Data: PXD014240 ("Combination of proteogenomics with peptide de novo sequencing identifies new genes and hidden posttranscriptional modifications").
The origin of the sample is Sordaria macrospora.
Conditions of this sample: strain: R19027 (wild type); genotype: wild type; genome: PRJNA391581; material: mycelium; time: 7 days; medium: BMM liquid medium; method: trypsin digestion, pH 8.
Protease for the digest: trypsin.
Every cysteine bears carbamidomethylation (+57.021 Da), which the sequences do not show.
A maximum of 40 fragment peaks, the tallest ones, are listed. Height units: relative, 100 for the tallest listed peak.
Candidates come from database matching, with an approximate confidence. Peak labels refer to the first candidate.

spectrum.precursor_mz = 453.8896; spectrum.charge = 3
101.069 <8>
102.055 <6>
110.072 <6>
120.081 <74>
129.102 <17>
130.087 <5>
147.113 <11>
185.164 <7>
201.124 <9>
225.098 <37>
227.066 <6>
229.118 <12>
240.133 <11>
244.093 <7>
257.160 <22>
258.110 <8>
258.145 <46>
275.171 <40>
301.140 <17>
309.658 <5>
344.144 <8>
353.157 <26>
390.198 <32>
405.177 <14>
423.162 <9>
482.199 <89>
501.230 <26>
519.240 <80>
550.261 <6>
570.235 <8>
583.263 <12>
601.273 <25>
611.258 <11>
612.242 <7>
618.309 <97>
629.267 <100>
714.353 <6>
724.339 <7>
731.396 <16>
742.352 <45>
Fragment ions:
147.113: y(1)
275.171: y(2)
390.198: y(3)
519.240: y(4)
618.309: y(5)
309.658: y(5)^2
731.396: y(6)
225.098: b(2)
353.157: b(3)
482.199: b(4)
629.267: b(5)
742.352: b(6)
129.102: y(1)-H2O
130.087: y(1)-NH3
257.160: y(2)-H2O
258.145: y(2)-NH3
501.230: y(4)-H2O
611.258: b(5)-H2O
612.242: b(5)-NH3
724.339: b(6)-H2O
601.273: a(5)
714.353: a(6)
201.124: int(VE-CO)
229.118: int(VE)
244.093: int(DQ)
258.110: int(QE)
344.144: int(VED)
405.177: int(QEF)
101.069: imm Q
102.055: imm E
110.072: imm H
120.081: imm F
Proposed sequence: SHQEFLVEDQK
Confidence in the match: confident, 99%
Also possible: nothing close
Modified residues: none
Formula: C59H90N16O21
Calculated monoisotopic mass: 1358.6466 Da
Error: +0.2 ppm
Explained intensity: 92%
Cleavages seen: 9 of 10
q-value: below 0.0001
Protein match: DNA topoisomerase I (SMACR_04614, A0A8S8ZYZ8)
Position in protein: 760-770
Taxon: Sordaria macrospora
Observed mass: 1358.647 Da
Residues whose order the peaks leave open: S1-H2